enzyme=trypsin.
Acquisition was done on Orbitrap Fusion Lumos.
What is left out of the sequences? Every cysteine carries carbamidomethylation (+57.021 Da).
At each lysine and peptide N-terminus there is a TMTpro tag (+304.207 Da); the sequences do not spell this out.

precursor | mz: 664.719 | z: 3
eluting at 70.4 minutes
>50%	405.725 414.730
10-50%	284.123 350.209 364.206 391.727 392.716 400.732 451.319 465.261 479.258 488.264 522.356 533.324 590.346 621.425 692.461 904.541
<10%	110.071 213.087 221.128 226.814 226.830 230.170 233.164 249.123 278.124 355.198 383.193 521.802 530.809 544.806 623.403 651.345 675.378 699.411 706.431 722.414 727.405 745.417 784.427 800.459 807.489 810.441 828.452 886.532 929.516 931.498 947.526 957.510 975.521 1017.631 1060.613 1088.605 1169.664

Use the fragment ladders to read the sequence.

Given a precursor m/z of 664.719 and a charge of 3+, the neutral mass equals 1991.135 Da.

The y series goes from the C-terminus, and its starting value is water plus a proton (19.018):
y1 451.319: +432.301 = K(+304.21)
y2 522.356: +71.037 = A
y3 621.425: +99.069 = V
y4 692.461: +71.036 = A
y5 807.489: +115.028 = D
y6 904.541: +97.052 = P
y7 1017.631: +113.090 = L/I
What is left from the last y ion to MH+: 974.51 = a gap, left open

b series from the N-terminal end, starting value H+ (1.007):
b2 533.324: +532.317 = possibly D + L/I, or E + V, or M + P, after taking off the terminal +304.21 (order not shown)
b3 590.346: +57.022 = G
b4 727.405: +137.059 = H
b5 828.452: +101.047 = T
b6 975.521: +147.069 = F
b7 1088.605: +113.084 = L/I

Together the steps give <gap 532.317>GHTFLPDAVAK, with each open stretch written as its mass. L = Leu or Ile.

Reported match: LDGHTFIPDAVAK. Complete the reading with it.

532.317 = [TMTpro]-LD (calculated 532.318)
Calculated mass 1991.134 Da; observed 1991.135 Da.

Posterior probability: 0.99
Matched peaks:
ion	m/z
y(1)	451.319
y(2)	522.356
y(3)	621.425
y(4)	692.461
y(5)	807.489
y(6)	904.541
y(7)	1017.631
b(2)	533.324
b(3)	590.346
b(4)	727.405
b(4) 2+	364.206
b(5)	828.452
b(5) 2+	414.730
b(6)	975.521
b(6) 2+	488.264
b(7)	1088.605
b(7) 2+	544.806
y(6)-H2O	886.532
b(4)-H2O 2+	355.198
b(5)-H2O	810.441
b(5)-H2O 2+	405.725
b(6)-H2O	957.510
b(6)-H2O 2+	479.258
a(4)	699.411
a(5)	800.459
a(6)	947.526
a(7)	1060.613
internal-PD	213.087
internal-TF-CO	221.128
internal-TF	249.123
internal-PDA	284.123
internal-PDAV	383.193
immonium H	110.071